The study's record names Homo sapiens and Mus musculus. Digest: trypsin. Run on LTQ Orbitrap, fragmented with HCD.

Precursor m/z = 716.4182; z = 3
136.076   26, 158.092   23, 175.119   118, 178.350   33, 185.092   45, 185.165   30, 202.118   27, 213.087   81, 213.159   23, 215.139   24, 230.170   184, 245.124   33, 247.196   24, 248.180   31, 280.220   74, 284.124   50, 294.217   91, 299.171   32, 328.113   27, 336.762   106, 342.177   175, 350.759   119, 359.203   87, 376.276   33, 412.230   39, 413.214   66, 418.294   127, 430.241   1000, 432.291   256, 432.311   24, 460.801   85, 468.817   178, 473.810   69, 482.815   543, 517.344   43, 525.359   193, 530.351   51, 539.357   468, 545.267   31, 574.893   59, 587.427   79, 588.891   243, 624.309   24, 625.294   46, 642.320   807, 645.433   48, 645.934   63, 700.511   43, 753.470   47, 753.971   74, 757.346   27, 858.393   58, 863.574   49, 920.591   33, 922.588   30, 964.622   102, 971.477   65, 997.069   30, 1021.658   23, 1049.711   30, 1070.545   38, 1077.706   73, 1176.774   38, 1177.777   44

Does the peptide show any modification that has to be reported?
Yes. To report: a TMT 6/10/11-plex tag on the N-terminus and a TMT 6/10/11-plex tag on K1.

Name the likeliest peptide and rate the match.
[+229.1629]-K[+229.1629]LYTLVLTDPDAPSR (99%)

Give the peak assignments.
ion	m/z
immonium Y	136.076
y1-NH3	158.092
y1	175.119
int(PS)	185.092
int(LV-CO)	185.165
int(DP)	213.087
int(LV)	213.159
int(TL)	215.139
cleaved tag	230.170
y2-NH3	245.124
int(PDA)	284.124
b1(2+)	294.217
int(DPD)	328.113
y3-NH3	342.177
b2(2+)	350.759
y3	359.203
y4-H2O	412.230
y4-NH3	413.214
y4	430.241
b3(2+)	432.291
b4-H2O(2+)	473.810
b4(2+)	482.815
b5-H2O(2+)	530.351
b5(2+)	539.357
y5	545.267
b1	587.427
b6(2+)	588.891
y6-H2O	624.309
y6-NH3	625.294
y6	642.320
b7(2+)	645.433
b7(2+) M+1	645.934
b2	700.511
b9(2+)	753.470
b9(2+) M+1	753.971
y7	757.346
y8	858.393
b3	863.574
b4	964.622
y9	971.477
a5	1049.711
y10	1070.545
b5	1077.706
b6	1176.774
b6 M+1	1177.777

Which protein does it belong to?
Phosphatidylethanolamine-binding protein 1 (PEBP1, P30086, Homo sapiens), residues 62 to 76; the same sequence is also encoded elsewhere (other genes: 1).

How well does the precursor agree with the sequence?
The error is -3.5 ppm relative to the theoretical m/z of 716.4207.